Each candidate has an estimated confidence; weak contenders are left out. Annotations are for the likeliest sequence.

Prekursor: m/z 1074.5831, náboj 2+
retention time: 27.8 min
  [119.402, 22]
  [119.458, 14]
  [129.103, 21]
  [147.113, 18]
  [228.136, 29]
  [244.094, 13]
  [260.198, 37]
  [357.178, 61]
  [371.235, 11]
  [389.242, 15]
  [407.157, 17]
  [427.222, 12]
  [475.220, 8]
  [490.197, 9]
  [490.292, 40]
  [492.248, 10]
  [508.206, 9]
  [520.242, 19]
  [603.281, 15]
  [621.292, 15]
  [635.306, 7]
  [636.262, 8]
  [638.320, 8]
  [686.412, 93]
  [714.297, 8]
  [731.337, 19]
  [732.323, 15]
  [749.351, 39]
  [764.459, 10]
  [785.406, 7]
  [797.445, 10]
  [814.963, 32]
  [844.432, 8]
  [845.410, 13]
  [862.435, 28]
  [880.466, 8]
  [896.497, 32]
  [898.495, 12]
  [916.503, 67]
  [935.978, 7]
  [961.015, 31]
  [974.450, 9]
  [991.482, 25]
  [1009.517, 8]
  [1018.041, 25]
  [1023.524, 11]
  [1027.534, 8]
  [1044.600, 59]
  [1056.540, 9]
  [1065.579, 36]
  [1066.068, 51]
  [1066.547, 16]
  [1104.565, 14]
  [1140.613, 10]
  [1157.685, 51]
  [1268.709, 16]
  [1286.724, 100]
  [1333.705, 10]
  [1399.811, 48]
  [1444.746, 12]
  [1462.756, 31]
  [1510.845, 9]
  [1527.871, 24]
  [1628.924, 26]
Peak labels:
129.103: y1-H2O
147.113: y1
228.136: b2
244.094: int(NE)
260.198: y2
357.178: b3
371.235: y3-H2O
389.242: y3
407.157: int(NEY)
427.222: int(TEPV)
490.292: y4
492.248: a4
508.206: int(NEYT)
520.242: b4
603.281: b5-H2O
621.292: b5
686.412: y6
731.337: b6-H2O
732.323: b6-NH3
749.351: b6
797.445: y7-H2O
814.963: y14++
844.432: b7-H2O
845.410: b7-NH3
862.435: b7
880.466: b15++
896.497: y15++
898.495: y8-H2O
916.503: y8
935.978: b16-H2O++
961.015: y16++
974.450: b8-NH3
991.482: b8
1009.517: y17-NH3++
1018.041: y17++
1044.600: y9
1065.579: prec-H2O++
1066.068: prec-NH3++
1104.565: b9
1157.685: y10
1268.709: y11-H2O
1286.724: y11
1333.705: b11
1399.811: y12
1444.746: b12-H2O
1462.756: b12
1510.845: y13-NH3
1527.871: y13
1628.924: y14
Possible identities:
  INEYTQIELKTEPVTELK (99%)
Theoretical neutral mass: 2147.1362 Da; Share of listed intensity explained: 89%; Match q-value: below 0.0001; From protein: CDC48 cell division cycle protein family member (MMP0176, Q6M0U2); Position in protein: 150-167; Taxon: Methanococcus maripaludis; Neutral mass: 2147.152 Da; Order not fixed by the main ion series: P13-V14

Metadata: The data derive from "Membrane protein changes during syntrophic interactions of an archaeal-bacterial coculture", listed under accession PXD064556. Species listed for the study: Nitratidesulfovibrio vulgaris str. Hildenborough and Methanococcus maripaludis S2. The digesting enzyme was trypsin. Fragmentation: HCD; instrument: Orbitrap Exploris 480.